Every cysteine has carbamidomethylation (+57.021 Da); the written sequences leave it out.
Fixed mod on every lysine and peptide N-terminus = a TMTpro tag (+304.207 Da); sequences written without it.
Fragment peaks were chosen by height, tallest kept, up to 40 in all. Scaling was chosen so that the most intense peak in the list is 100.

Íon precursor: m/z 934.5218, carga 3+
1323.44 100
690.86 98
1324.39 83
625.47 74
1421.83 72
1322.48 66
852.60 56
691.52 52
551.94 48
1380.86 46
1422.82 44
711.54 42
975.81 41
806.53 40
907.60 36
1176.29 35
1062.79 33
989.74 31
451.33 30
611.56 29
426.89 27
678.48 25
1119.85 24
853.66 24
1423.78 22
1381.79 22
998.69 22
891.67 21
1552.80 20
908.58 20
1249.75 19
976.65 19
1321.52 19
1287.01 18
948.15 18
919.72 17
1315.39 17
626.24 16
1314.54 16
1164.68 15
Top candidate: KDIHFMPCSGLTGANIK
Reliability: 50%
Next best: KDIHFMPCSGLTGANLK, 50%
The sequence fits with Ile and with Leu.
Labelled peaks under the best match:
m/z 426.89: b2 2+
m/z 451.33: y1
m/z 551.94: b4 2+
m/z 625.47: b5 2+
m/z 678.48: y3
m/z 690.86: b6 2+
m/z 711.54: y11 2+
m/z 806.53: y5
m/z 852.60: b2
m/z 853.66: b2 isotope
m/z 891.67: b10 2+
m/z 907.60: y6
m/z 908.58: y6 isotope
m/z 948.15: b11 2+
m/z 975.81: y15 2+
m/z 989.74: b12-H2O 2+
m/z 998.69: b12 2+
m/z 1062.79: b14 2+
m/z 1119.85: b15 2+
m/z 1164.68: y9
m/z 1176.29: b16 2+
m/z 1249.75: b5
m/z 1380.86: b6
m/z 1381.79: b6 isotope
m/z 1421.83: y11
m/z 1422.82: y11 isotope
m/z 1552.80: y12

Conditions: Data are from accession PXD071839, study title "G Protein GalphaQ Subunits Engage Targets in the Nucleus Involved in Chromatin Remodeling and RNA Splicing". The material is from Homo sapiens. Biotin labeling (500 µM, 1 h), streptavidin pulldown, on-bead trypsin digestion, TMT10plex labeling, high-pH reversed-phase fractionation into 8 fractions; nano-LC C18 on Orbitrap Fusion with multinotch SPS-MS3; Proteome Discoverer 2.4. Conditions of this sample: strain: HEK293A; material: cells; extract: streptavidin pulldown of biotinylated proteins; multiplexed conditions: Galphaq(Q209L)-TurboID, Galphaq(wild type)-TurboID, TurboID-CaaX control. Cleavage enzyme: trypsin. Instrument: Orbitrap Fusion (fragmentation by CID). Expect fragment mass errors of up to 0.5 m/z.